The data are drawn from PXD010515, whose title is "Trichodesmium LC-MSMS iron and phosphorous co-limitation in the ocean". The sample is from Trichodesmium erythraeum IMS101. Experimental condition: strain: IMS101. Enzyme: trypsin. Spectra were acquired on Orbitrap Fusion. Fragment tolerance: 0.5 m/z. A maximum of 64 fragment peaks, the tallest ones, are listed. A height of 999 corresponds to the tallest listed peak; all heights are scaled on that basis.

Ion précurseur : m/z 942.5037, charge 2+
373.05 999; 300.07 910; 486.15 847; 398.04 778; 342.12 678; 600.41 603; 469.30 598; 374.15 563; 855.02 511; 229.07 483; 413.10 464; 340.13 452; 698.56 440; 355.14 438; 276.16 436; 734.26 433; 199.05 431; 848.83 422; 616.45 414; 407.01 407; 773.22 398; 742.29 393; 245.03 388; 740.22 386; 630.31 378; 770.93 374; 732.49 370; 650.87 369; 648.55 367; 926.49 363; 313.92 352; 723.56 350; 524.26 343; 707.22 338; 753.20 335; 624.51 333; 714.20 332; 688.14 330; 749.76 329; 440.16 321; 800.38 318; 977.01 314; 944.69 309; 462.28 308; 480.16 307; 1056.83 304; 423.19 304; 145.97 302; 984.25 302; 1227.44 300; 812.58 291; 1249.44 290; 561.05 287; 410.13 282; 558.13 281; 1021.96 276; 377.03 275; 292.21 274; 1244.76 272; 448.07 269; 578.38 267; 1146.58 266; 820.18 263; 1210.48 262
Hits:
1) IDLALDWIEESLLPEK: 0.90
Precursor mass error: +0.0 ppm; Matched intensity: 15%; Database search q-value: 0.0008; Protein match: von Willebrand factor, type A (Tery_3147, Q10ZP7); Organism: Trichodesmium erythraeum
Fragment ions:
373.05 999 y3; 300.07 910 none; 486.15 847 y4; 398.04 778 none; 342.12 678 b3; 600.41 603 none; 469.30 598 none; 374.15 563 none; 855.02 511 none; 229.07 483 b2; 413.10 464 b4; 340.13 452 none; 698.56 440 none; 355.14 438 none; 276.16 436 y2; 734.26 433 none; 199.05 431 none; 848.83 422 none; 616.45 414 none; 407.01 407 none; 773.22 398 none; 742.29 393 none; 245.03 388 none; 740.22 386 none; 630.31 378 none; 770.93 374 none; 732.49 370 none; 650.87 369 none; 648.55 367 none; 926.49 363 none; 313.92 352 none; 723.56 350 none; 524.26 343 none; 707.22 338 none; 753.20 335 none; 624.51 333 none; 714.20 332 none; 688.14 330 none; 749.76 329 none; 440.16 321 none; 800.38 318 none; 977.01 314 none; 944.69 309 none; 462.28 308 none; 480.16 307 none; 1056.83 304 none; 423.19 304 none; 145.97 302 none; 984.25 302 none; 1227.44 300 none; 812.58 291 none; 1249.44 290 none; 561.05 287 none; 410.13 282 none; 558.13 281 none; 1021.96 276 none; 377.03 275 none; 292.21 274 none; 1244.76 272 none; 448.07 269 none; 578.38 267 none; 1146.58 266 none; 820.18 263 none; 1210.48 262 none